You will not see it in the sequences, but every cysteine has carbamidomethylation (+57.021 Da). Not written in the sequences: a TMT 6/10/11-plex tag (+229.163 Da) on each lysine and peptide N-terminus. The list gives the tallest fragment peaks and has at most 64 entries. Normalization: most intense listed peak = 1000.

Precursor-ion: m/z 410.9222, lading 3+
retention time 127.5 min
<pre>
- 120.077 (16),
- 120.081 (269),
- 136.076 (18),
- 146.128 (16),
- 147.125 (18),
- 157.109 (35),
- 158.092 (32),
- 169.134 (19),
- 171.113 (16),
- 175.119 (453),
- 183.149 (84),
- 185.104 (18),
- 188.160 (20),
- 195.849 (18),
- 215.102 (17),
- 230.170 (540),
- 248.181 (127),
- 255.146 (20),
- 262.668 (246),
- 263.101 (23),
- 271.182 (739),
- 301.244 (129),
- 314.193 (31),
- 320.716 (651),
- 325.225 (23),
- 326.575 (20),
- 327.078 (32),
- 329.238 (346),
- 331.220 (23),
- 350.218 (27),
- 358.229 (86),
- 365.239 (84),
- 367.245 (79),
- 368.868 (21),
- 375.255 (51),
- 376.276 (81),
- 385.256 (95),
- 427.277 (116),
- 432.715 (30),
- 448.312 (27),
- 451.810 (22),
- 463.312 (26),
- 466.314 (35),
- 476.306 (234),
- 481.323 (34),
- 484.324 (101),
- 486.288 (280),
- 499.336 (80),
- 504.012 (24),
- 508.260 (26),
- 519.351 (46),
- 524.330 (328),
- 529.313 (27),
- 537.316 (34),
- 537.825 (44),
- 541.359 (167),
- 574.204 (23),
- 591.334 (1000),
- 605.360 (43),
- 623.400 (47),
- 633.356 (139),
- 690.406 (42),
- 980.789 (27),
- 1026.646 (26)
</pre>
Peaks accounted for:
175.119 y1
331.220 y2
541.359 y4
271.182 y4^2
320.716 y5^2
329.238 b1
476.306 b2
591.334 b3
690.406 b4
157.109 y1-H2O
158.092 y1-NH3
314.193 y2-NH3
427.277 y3-NH3
524.330 y4-NH3
262.668 y4-NH3^2
623.400 y5-NH3
301.244 a1
448.312 a2
215.102 DV internal
263.101 FD internal
367.245 PIR internal
466.314 VPIR internal
120.081 imm F
230.170 cleaved tag
Best candidate: VFDVPIRR, 99%
Mods: only the fixed ones | Formula: C54[13C]4H96N15[15N]O13 | Calculated mass: 1229.7447 Da | Matched intensity: 74% | Bond coverage: 6 of 7 | Source protein: F-box only protein 3 (FBXO3, Q9UK99) | Protein's organism: Homo sapiens | Precursor neutral mass: 1229.745 Da

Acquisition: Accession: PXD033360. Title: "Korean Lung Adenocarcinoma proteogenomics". Organism of origin: Homo sapiens. Enzyme: trypsin. For these measurements the instrument was Q Exactive and fragmentation was done by HCD.